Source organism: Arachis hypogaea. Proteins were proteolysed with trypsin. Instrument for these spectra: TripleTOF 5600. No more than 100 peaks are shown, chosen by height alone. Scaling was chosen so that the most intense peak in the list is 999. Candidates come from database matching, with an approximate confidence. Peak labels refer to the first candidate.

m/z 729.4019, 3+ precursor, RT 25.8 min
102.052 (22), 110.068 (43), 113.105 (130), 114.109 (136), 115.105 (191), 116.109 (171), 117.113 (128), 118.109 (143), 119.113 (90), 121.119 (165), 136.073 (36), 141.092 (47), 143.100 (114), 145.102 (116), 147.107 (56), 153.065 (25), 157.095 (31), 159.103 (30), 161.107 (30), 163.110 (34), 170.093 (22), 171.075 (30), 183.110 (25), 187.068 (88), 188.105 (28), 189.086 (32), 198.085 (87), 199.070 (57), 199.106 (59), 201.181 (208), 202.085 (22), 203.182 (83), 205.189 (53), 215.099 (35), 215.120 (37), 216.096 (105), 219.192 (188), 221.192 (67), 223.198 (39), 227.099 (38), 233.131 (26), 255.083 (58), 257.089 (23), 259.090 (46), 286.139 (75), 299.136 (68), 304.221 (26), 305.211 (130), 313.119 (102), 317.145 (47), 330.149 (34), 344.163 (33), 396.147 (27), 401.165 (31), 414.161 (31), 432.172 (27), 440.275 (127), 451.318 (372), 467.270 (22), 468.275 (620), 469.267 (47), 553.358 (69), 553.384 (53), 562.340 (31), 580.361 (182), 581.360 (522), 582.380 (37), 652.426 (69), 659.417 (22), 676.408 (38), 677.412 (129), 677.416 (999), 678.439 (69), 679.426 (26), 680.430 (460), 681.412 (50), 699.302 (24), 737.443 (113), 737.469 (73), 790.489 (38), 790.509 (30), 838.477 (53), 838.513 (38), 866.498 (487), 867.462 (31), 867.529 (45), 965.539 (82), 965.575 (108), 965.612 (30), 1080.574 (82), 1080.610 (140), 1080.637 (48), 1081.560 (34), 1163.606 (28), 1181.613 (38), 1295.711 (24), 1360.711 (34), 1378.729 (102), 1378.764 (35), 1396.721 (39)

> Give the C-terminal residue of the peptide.
K, lysine.

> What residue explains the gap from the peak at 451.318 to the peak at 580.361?
The residue mass of glutamate (E) is 129.043, which matches the gap of 129.043.

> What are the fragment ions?
y1 +K[iTRAQ8plex] (451.32), y2 +E (580.36), y3 +P (677.41), y4 +L (790.49), b1 +[iTRAQ8plex]-Y (468.28), b2 +L (581.36), b3 +V (680.43), b4 +G (737.44), b5 +E (866.50), b6 +V (965.58), b7 +D (1080.57), b8 +T (1181.61), b10 +NT (1396.72), y2-H2O (562.34), b8-H2O (1163.61), b10-H2O (1378.73), a1 (440.28), a2 (553.36), a3 (652.43), int VG (157.10), int TN-CO (188.11), int TN-H2O (198.09), int TN (216.10), int VGE (286.14), int TNT-H2O (299.14), int TNT (317.15), int GEVD (401.17), int DTNT (432.17), imm Y (136.07), cleaved tag (305.21), reporter (113.11), reporter (114.11), reporter (115.11), reporter (116.11), reporter (117.11), reporter (118.11), reporter (119.11), reporter (121.12)

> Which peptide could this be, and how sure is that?
[iTRAQ8plex]-YLVGEVDTNTLPEK[iTRAQ8plex]
ID confidence: confident, 99%

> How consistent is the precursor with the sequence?
The calculated value is m/z 729.4103, and the resulting error is -11.6 ppm.

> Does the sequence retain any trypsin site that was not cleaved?
No missed sites.

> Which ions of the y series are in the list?
y1, y2, y3 and y4.

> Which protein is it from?
Cytochrome b5 heme-binding domain-containing protein (Ahy_A02g009698, A0A445EHT4), residues 73 to 86.